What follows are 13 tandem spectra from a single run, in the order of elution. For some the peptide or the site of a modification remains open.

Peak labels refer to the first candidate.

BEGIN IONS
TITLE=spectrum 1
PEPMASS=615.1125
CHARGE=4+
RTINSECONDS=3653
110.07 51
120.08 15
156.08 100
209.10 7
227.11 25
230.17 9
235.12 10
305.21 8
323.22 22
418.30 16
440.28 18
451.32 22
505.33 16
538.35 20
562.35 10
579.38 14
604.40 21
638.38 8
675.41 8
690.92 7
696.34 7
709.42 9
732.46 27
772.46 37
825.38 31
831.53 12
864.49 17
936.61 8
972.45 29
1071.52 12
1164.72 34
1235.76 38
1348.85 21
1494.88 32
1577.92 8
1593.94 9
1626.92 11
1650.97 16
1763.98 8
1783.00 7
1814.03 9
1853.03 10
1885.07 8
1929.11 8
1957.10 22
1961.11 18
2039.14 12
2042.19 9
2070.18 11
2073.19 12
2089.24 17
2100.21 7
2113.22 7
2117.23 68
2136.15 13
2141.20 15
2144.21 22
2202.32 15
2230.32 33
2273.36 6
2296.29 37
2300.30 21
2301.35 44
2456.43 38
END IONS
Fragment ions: {"y1+ +K[+304.2071]": 451.32, "y2+ +Q": 579.38, "b4+": 936.61, "b6+ +ID": 1164.72, "b7+ +A": 1235.76, "b8+ +L": 1348.85, "b10+ +ND": 1577.92, "b12+ +GE": 1763.98, "y2-NH3+": 562.35, "intact tag": 305.21}
Shortlist:
* [+304.2071]-K[+304.2071]GAAIDALNDGELQK[+304.2071] at M+2 [fair]
* [+304.2071]-K[+304.2071]GAAIDALN[+0.9840]DGELQK[+304.2071] at M+1 [speculative]
Observed mass: 2456.421 Da (M+2 peak)

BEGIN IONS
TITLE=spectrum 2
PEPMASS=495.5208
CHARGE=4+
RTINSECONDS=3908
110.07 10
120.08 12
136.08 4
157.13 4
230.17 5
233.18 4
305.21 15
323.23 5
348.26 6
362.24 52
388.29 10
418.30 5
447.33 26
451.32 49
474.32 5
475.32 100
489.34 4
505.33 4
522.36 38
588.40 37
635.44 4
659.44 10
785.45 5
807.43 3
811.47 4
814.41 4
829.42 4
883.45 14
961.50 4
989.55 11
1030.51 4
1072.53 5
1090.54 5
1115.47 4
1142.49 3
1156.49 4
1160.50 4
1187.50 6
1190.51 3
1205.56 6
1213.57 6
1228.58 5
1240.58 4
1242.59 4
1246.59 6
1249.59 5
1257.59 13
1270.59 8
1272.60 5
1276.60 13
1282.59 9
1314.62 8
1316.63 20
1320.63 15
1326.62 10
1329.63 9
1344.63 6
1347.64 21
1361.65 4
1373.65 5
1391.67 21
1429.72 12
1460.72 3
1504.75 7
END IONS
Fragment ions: {"y1+ +K[+304.2071]": 451.32, "y2+ +A": 522.36, "y3+ +I": 635.44, "y9+": 1249.59, "y10+ +A": 1320.63, "y11+ +A": 1391.67, "y12+ +L": 1504.75, "b1+ +[+304.2071]-G": 362.24, "b2+ +I": 475.32, "b3+ +L": 588.40, "b4+ +A": 659.44, "b6+ +AD[+37.9469]": 883.45, "b10+": 1257.59, "b11+ +S": 1344.63, "y2-NH3+": 505.33, "y11-H2O+": 1373.65, "b11-H2O+": 1326.62, "a2+": 447.33, "a11+": 1316.63, "intact tag": 305.21}
Shortlist:
* [+304.2071]-GILAADESTGSIAK[+304.2071] plus a calcium ion in place of two protons (+37.947 Da), site not determined [good]
Observed mass: 1978.054 Da

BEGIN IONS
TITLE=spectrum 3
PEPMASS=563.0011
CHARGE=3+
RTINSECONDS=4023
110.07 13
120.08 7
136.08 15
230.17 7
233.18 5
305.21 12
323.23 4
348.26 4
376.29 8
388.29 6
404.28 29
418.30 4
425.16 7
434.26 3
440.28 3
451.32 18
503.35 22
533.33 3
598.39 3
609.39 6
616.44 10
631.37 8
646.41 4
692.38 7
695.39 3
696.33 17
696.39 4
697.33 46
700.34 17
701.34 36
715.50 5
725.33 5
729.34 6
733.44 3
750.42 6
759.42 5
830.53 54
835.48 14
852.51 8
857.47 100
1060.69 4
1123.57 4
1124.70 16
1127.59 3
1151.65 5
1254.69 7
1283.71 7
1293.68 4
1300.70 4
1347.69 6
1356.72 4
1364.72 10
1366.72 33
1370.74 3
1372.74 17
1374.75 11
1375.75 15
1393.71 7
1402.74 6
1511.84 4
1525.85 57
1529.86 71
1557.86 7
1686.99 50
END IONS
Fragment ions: {"y1+ +K[+304.2071]": 451.32, "y3+ +TG": 609.39, "y5+ +PE[+21.9819]": 857.47, "y9+": 1283.71, "b1+ +[+304.2071]-V": 404.28, "b2+ +V": 503.35, "b3+ +I": 616.44, "b4+ +V": 715.50, "b5+ +D": 830.53, "a1+": 376.29, "precursor+": 1686.99, "intact tag": 305.21}
Shortlist:
* [+304.2071]-VVIVDPETGK[+304.2071] plus a sodium ion in place of a proton (+21.982 Da), site not determined [good]
Source protein: Plectin (Plec, P30427)
Observed mass: 1685.981 Da

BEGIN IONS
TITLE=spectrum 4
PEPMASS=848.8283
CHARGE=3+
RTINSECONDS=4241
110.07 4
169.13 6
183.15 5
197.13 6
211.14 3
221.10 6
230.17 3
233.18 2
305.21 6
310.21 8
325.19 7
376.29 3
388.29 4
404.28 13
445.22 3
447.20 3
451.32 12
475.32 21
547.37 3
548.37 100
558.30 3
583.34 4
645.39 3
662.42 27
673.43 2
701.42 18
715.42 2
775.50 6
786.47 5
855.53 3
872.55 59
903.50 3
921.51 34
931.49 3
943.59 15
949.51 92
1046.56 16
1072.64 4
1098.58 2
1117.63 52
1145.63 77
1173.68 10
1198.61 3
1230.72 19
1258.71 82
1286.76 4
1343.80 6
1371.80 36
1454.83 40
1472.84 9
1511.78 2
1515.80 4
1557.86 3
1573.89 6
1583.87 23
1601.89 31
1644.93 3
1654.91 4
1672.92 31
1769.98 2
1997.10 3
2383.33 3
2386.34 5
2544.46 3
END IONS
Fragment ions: {"y1+ +K[+304.2071]": 451.32, "y2+ +P": 548.37, "y3+ +N": 662.42, "y4+ +L": 775.50, "y5+ +P": 872.55, "y6+ +A": 943.59, "y7+ +E": 1072.64, "y8+ +T": 1173.68, "y9+ +L": 1286.76, "b1+ +[+304.2071]-V": 404.28, "b2+ +A": 475.32, "b4+ +PE": 701.42, "b6+ +E[-18.0106]H": 949.51, "b7+ +P": 1046.56, "b8+ +V": 1145.63, "b9+ +L": 1258.71, "b10+ +L": 1371.80, "b11+ +T": 1472.84, "b12+ +E": 1601.89, "b13+ +A": 1672.92, "b14+ +P": 1769.98, "b16+ +LN": 1997.10, "y3-NH3+": 645.39, "y5-NH3+": 855.53, "b6-H2O+": 931.49, "b11-H2O+": 1454.83, "b12-H2O+": 1583.87, "b13-H2O+": 1654.91, "a1+": 376.29, "a6+": 921.51, "a8+": 1117.63, "a9+": 1230.72, "a10+": 1343.80, "a12+": 1573.89, "a13+": 1644.93, "precursor+": 2544.46, "int(PV-CO)": 169.13, "int(PL-CO)": 183.15, "int(PV)": 197.13, "int(PL)": 211.14, "int(PVL)": 310.21, "int(PLN)": 325.19, "int(E[-18.0106]HPV)": 445.22, "imm. H": 110.07, "intact tag": 305.21}
Shortlist:
* [+304.2071]-VAPEE[-18.0106]HPVLLTEAPLNPK[+304.2071] [good]
Chemical formula: C105[13C]14H192N24[15N]4O32
Theoretical neutral mass: 2543.4609 Da
Precursor error: +0.9 ppm
Bonds covered: 15 of 17
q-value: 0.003
Observed mass: 2543.463 Da

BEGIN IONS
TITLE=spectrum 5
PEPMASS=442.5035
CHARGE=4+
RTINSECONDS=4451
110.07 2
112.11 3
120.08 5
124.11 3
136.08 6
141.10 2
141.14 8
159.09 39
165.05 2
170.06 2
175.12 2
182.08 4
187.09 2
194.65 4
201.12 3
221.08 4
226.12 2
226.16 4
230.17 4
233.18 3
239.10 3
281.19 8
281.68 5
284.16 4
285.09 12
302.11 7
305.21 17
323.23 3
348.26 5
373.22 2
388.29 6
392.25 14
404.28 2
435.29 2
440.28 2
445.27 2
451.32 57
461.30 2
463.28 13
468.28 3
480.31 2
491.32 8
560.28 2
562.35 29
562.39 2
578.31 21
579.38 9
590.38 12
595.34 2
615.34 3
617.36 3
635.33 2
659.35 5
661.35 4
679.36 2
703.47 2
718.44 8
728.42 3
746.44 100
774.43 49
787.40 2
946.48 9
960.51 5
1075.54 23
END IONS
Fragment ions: {"y1+ +K[+304.2071]": 451.32, "y1++": 226.16, "y2+ +Q": 579.38, "b1+ +[+304.2071]-S": 392.25, "b2+ +A": 463.28, "b3+ +D": 578.31, "b4+ +T": 679.36, "b7+ +LWD[-18.0106]": 1075.54, "y2-NH3+": 562.35, "y2-NH3++": 281.68, "b2-H2O+": 445.27, "b4-H2O+": 661.35, "b5-H2O+": 774.43, "b6-H2O+": 960.51, "a2+": 435.29, "imm. W": 159.09, "intact tag": 305.21}
Shortlist:
* [+304.2071]-SADTLWD[-18.0106]IQK[+304.2071] [speculative]
* [+304.2071]-SADT[-18.0106]LWDIQK[+304.2071] [speculative]
Observed mass: 1765.985 Da

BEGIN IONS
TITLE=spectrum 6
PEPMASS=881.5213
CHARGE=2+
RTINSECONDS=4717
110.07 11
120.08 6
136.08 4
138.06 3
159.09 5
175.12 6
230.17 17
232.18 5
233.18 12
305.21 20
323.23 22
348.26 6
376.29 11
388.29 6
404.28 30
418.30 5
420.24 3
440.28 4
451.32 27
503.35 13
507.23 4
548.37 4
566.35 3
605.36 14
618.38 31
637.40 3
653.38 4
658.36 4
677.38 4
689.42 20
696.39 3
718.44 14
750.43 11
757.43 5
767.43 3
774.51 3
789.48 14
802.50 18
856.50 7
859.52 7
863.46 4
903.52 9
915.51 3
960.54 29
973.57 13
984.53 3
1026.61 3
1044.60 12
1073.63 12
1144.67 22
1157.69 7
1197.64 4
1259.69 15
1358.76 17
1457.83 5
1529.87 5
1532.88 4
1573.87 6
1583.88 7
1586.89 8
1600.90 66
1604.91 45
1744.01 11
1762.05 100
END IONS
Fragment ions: {"y1+ +K[+304.2071]": 451.32, "y3+ +D[-18.0106]G": 605.36, "y4+ +I": 718.44, "y5+ +A": 789.48, "y6+ +N": 903.52, "y7+ +G": 960.54, "y8+ +L": 1073.63, "y9+ +A": 1144.67, "y10+ +D": 1259.69, "y11+ +V": 1358.76, "b1+ +[+304.2071]-V": 404.28, "b2+ +V": 503.35, "b3+ +D": 618.38, "b4+ +A": 689.42, "b5+ +L": 802.50, "b6+ +G": 859.52, "b7+ +N": 973.57, "b8+ +A": 1044.60, "b9+ +I": 1157.69, "a1+": 376.29, "a5+": 774.51, "precursor+": 1762.05, "intact tag": 305.21}
Shortlist:
* [+304.2071]-VVDALGNAID[-18.0106]GK[+304.2071] [good]
Chemical formula: C66[13C]14H134N16[15N]4O23
Theoretical neutral mass: 1761.0282 Da
Precursor error: -0.1 ppm
Bonds covered: 10 of 11
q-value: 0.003
Observed mass: 1761.028 Da

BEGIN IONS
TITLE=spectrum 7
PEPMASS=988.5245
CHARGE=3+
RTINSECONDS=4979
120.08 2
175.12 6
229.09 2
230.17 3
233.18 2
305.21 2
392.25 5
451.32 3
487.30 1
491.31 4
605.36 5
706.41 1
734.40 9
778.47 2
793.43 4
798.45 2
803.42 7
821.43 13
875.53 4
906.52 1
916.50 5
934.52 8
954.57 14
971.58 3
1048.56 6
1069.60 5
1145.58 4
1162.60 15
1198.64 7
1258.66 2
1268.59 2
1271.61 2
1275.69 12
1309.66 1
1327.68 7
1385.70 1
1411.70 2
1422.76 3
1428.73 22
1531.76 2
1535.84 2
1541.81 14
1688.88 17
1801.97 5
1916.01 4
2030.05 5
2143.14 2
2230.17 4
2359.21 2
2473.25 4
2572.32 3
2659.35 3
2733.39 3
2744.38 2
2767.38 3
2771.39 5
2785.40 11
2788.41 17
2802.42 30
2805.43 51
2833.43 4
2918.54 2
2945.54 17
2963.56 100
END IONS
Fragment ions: {"y1+ +R": 175.12, "y8+": 1048.56, "y10+ +GG": 1162.60, "y11+ +L": 1275.69, "b15+": 1688.88, "b16+ +L": 1801.97, "b18+ +GG": 1916.01, "y10-NH3+": 1145.58, "y11-NH3+": 1258.66, "b23-NH3+": 2572.32, "b24-NH3+": 2659.35, "precursor+": 2963.56, "imm. F": 120.08, "intact tag": 305.21}
Shortlist:
* [+304.2071]-TVAFSSDGLALVSGGLGGLMNIW[+15.9949]SLR and a sodium ion in place of a proton (+21.982 Da), position not fixed by the fragments [speculative]
* [+304.2071]-TVAFSSDGLALVSGGLGGLM[+15.9949]NIWSLR + a sodium ion in place of a proton (+21.982 Da) (site open) [speculative]
Observed mass: 2962.552 Da

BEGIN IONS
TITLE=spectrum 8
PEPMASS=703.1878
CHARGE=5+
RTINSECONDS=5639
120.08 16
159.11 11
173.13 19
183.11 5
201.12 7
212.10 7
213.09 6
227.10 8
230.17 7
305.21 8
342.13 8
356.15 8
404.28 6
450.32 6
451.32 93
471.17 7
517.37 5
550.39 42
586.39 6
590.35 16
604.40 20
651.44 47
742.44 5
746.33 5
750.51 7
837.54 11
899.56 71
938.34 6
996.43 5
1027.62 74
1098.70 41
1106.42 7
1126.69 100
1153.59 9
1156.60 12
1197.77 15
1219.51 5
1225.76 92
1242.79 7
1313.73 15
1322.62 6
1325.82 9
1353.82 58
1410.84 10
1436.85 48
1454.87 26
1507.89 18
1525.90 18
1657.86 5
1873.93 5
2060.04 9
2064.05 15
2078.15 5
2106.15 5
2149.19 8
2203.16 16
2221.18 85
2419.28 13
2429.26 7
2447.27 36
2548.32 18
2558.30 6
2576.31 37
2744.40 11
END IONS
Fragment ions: {"y1+ +K[+304.2071]": 451.32, "y2+ +V": 550.39, "y3+ +T": 651.44, "y4+ +V": 750.51, "y5+ +S": 837.54, "y14+": 1873.93, "b5+": 899.56, "b6+ +Q": 1027.62, "b7+ +V": 1126.69, "b8+ +V": 1225.76, "b9+ +Q": 1353.82, "b10+ +T": 1454.87, "b11+ +A": 1525.90, "b16+": 2106.15, "b17+ +D": 2221.18, "b19+ +PE": 2447.27, "b20+ +E": 2576.31, "b10-H2O+": 1436.85, "b11-H2O+": 1507.89, "b17-H2O+": 2203.16, "b19-H2O+": 2429.26, "b20-H2O+": 2558.30, "b22-H2O+": 2744.40, "a7+": 1098.70, "a8+": 1197.77, "a9+": 1325.82, "a16+": 2078.15, "a19+": 2419.28, "a20+": 2548.32, "int(LS-CO)": 173.13, "int(LS-H2O)": 183.11, "int(LS)": 201.12, "int(DP)": 213.09, "int(PE)": 227.10, "int(DPE)": 342.13, "int(PEE)": 356.15, "int(DPEE)": 471.17, "intact tag": 305.21}
Shortlist:
* [+304.2071]-RPLIDQVVQTALSETQDPEEVSVTVK[+304.2071] with a sodium ion in place of a proton (+21.982 Da); the site is not settled [good]
Source protein: Clathrin heavy chain 1 (Cltc, P11442)
Observed mass: 3510.903 Da

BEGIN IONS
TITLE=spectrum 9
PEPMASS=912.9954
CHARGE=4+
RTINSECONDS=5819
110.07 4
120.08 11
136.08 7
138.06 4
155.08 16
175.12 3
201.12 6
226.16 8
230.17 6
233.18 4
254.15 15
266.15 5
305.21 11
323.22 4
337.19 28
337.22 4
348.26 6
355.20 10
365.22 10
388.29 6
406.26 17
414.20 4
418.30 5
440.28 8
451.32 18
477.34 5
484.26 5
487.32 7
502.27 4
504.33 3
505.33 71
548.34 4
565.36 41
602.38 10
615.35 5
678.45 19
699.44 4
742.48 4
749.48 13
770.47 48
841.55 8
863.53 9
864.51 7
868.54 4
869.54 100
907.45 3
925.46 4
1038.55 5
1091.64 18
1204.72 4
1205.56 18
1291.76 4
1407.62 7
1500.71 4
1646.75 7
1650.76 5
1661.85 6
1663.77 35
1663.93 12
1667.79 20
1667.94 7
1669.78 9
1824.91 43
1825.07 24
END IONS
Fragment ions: {"y1+ +K[+304.2071]": 451.32, "y2+ +N": 565.36, "y3+ +I": 678.45, "y4+ +A": 749.48, "y5+ +N": 863.53, "y7+ +N[+0.9840]L": 1091.64, "y8+ +I": 1204.72, "y9+ +S": 1291.76, "b1+ +[+304.2071]-T": 406.26, "b2+ +V": 505.33, "b3+ +P": 602.38, "b4+ +P": 699.44, "b5+ +A": 770.47, "b6+ +V": 869.54, "y2-NH3+": 548.34, "b2-H2O+": 487.32, "a2+": 477.34, "a5+": 742.48, "a6+": 841.55, "int(PG)": 155.08, "int(VT)": 201.12, "int(VPG)": 254.15, "int(PPA)": 266.15, "int(PGVT)": 355.20, "int(VPPA)": 365.22, "int(N[+0.9840]LNA)": 414.20, "int(PGVTF)": 502.27, "int(PGVTFL)": 615.35, "imm. F": 120.08, "intact tag": 305.21}
Shortlist:
* [+304.2071]-TVPPAVPGVTFLSGGQSEEEASIN[+0.9840]LNAINK[+304.2071] [tentative]
* [+304.2071]-TVPPAVPGVTFLSGGQSEEEASINLN[+0.9840]AINK[+304.2071] [speculative]
Observed mass: 3647.952 Da

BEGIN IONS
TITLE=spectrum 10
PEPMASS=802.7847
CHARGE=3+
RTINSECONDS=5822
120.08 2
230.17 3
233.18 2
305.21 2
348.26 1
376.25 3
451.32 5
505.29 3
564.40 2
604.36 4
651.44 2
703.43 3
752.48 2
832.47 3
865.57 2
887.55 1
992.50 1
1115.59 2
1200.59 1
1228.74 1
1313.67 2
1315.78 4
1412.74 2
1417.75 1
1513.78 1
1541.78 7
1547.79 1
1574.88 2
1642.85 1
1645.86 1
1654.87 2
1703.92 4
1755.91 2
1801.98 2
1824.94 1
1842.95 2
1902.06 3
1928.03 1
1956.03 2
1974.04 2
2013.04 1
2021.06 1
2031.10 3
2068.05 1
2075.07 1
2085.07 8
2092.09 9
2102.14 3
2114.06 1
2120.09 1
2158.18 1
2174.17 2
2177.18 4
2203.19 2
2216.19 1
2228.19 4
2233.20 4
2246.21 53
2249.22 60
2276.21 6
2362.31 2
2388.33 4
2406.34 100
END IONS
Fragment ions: none
Shortlist: no confident match
Observed mass: 2405.332 Da

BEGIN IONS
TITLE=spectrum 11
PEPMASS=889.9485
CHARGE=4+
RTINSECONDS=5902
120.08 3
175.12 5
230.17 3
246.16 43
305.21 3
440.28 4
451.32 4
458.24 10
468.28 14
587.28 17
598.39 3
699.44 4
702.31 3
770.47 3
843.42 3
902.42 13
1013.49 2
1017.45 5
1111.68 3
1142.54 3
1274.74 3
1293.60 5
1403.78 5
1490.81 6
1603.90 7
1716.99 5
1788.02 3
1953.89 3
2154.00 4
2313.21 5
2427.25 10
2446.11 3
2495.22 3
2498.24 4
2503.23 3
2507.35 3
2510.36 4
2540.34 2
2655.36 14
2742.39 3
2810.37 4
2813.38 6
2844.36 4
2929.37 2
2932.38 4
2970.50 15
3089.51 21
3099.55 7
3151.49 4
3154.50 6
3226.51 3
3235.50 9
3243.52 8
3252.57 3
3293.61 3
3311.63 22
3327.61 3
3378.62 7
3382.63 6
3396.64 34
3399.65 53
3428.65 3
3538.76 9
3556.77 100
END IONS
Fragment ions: {"y1+ +R": 175.12, "y2+ +A": 246.16, "y4+ +PD": 458.24, "y5+ +E": 587.28, "y6+ +D": 702.31, "y8+ +SL": 902.42, "y9+ +D": 1017.45, "y17+": 1953.89, "y19+ +SI": 2154.00, "y21+ +YE": 2446.11, "y24+ +PNK[+304.2071]": 3089.51, "b1+ +[+304.2071]-Y": 468.28, "b4+ +PNK[+304.2071]": 1111.68, "b5+ +Y": 1274.74, "b6+ +E": 1403.78, "b7+ +S": 1490.81, "b8+ +I": 1603.90, "b9+ +I": 1716.99, "b10+ +A": 1788.02, "b14+": 2313.21, "b15+ +N": 2427.25, "b16+ +L": 2540.34, "b17+ +D": 2655.36, "b18+ +S": 2742.39, "b20+ +LD": 2970.50, "b21+ +E": 3099.55, "b23+ +PD": 3311.63, "b23-H2O+": 3293.61, "a1+": 440.28, "precursor+": 3556.77, "intact tag": 305.21}
Shortlist:
* [+304.2071]-YPNK[+304.2071]YESIIATLC[+57.0215]ENLDSLDEPDAR + a sodium ion in place of a proton (+21.982 Da) (site open) [good]
Source protein: AP-2 complex subunit beta (Ap2b1, P62944)
Observed mass: 3555.765 Da

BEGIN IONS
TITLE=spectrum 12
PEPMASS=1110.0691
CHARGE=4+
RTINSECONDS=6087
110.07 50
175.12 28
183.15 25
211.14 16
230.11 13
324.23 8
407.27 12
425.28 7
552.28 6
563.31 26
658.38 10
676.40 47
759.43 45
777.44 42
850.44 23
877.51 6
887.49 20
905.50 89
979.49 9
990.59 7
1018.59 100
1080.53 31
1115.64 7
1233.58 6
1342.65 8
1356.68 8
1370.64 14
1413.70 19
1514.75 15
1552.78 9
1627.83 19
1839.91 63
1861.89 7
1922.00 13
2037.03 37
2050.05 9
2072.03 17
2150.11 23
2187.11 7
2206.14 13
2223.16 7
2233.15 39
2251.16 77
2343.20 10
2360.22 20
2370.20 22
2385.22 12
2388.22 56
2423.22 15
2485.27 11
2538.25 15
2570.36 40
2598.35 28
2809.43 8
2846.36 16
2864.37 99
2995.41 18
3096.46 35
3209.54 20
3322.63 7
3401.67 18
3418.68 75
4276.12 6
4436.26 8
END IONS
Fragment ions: {"y1+ +R": 175.12, "y4+ +YVD": 552.28, "y7+ +GQI": 850.44, "y8+ +E": 979.49, "y9+ +T": 1080.53, "y11+ +YI": 1356.68, "y12+ +G": 1413.70, "y13+ +T": 1514.75, "y14+ +L": 1627.83, "y16+ +PD": 1839.91, "y18+ +PI": 2050.05, "y19+ +H": 2187.11, "y22+ +D[+21.9819]IT": 2538.25, "y25+ +PND": 2864.37, "y26+ +M": 2995.41, "y27+ +T": 3096.46, "y28+ +L": 3209.54, "y29+ +I": 3322.63, "b3+ +[+304.2071]-NGS": 563.31, "b4+ +I": 676.40, "b5+ +T": 777.44, "b6+ +Q": 905.50, "b7+ +I": 1018.59, "b8+ +P": 1115.64, "b16+": 2037.03, "b17+ +I": 2150.11, "b18+ +T": 2251.16, "b19+ +H": 2388.22, "b20+ +P": 2485.27, "b21+ +I": 2598.35, "y25-H2O+": 2846.36, "y30-H2O+": 3401.67, "b4-H2O+": 658.38, "b5-H2O+": 759.43, "b6-H2O+": 887.49, "b18-H2O+": 2233.15, "b19-H2O+": 2370.20, "a6+": 877.51, "a7+": 990.59, "a18+": 2223.16, "a19+": 2360.22, "a21+": 2570.36, "int(IP-CO)": 183.15, "int(IP)": 211.14, "int(TQ)": 230.11, "int(IPI)": 324.23, "int(PILT)": 425.28, "imm. H": 110.07}
Shortlist:
* [+304.2071]-NGSITQIPILTMPNDDITHPIPDLTGYITEGQIYVDR and a sodium ion in place of a proton (+21.982 Da), position not fixed by the fragments [good]
Source protein: V-type proton ATPase subunit B, brain isoform (Atp6v1b2, P62815)
Observed mass: 4436.247 Da

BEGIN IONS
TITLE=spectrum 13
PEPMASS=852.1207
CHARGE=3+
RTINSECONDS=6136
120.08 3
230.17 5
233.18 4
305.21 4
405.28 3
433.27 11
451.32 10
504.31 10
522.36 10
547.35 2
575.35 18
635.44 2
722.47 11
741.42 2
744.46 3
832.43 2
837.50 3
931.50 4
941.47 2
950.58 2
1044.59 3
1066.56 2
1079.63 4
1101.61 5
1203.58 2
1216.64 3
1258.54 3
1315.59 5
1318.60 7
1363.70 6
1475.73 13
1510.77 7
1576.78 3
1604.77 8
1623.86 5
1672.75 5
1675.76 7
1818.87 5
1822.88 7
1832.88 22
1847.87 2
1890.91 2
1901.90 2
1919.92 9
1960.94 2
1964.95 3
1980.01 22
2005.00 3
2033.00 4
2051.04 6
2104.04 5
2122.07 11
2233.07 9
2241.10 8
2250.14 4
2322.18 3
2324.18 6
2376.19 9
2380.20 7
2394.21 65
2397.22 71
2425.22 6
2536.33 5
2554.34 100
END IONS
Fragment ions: {"y1+ +K[+304.2071]": 451.32, "y2+ +A": 522.36, "y3+ +I": 635.44, "y4+ +S": 722.47, "y5+ +D": 837.50, "y6+ +L": 950.58, "y7+ +E": 1079.63, "y8+ +D[+21.9819]": 1216.64, "y9+ +F": 1363.70, "y10+ +F": 1510.77, "y11+ +L": 1623.86, "y14+ +PC[+57.0215]V": 1980.01, "y15+ +A": 2051.04, "y16+ +A": 2122.07, "b1+ +[+304.2071]-Q": 433.27, "b2+ +A": 504.31, "b3+ +A": 575.35, "b5+ +PC[+57.0215]": 832.43, "b6+ +V": 931.50, "b7+ +L": 1044.59, "b10+ +FFD[+21.9819]": 1475.73, "b11+ +E": 1604.77, "b13+ +LD": 1832.88, "b14+ +S": 1919.92, "b15+ +I": 2033.00, "b16+ +A": 2104.04, "b14-H2O+": 1901.90, "a1+": 405.28, "a3+": 547.35, "a11+": 1576.78, "a15+": 2005.00, "precursor+": 2554.34, "imm. F": 120.08, "intact tag": 305.21}
Shortlist:
* [+304.2071]-QAAPC[+57.0215]VLFFDELDSIAK[+304.2071] with a sodium ion in place of a proton (+21.982 Da); the site is not settled [good]
Source protein: Transitional endoplasmic reticulum ATPase (Vcp, P46462)
Observed mass: 2553.340 Da

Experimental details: Taxon: Rattus norvegicus. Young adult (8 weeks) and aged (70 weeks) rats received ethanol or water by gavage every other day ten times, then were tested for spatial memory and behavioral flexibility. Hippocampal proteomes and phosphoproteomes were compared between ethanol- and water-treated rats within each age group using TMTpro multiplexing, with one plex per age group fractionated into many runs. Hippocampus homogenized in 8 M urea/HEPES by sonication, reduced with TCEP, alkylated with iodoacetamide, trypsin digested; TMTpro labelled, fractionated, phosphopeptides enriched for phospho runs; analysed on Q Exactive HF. Sample details: material: hippocampus; time: aged (70 weeks old at start); tmt mix: ethanol gavage and water gavage rats; fraction: 4. The protein sample was treated with trypsin for digestion. Note that the instrument was Q Exactive HF.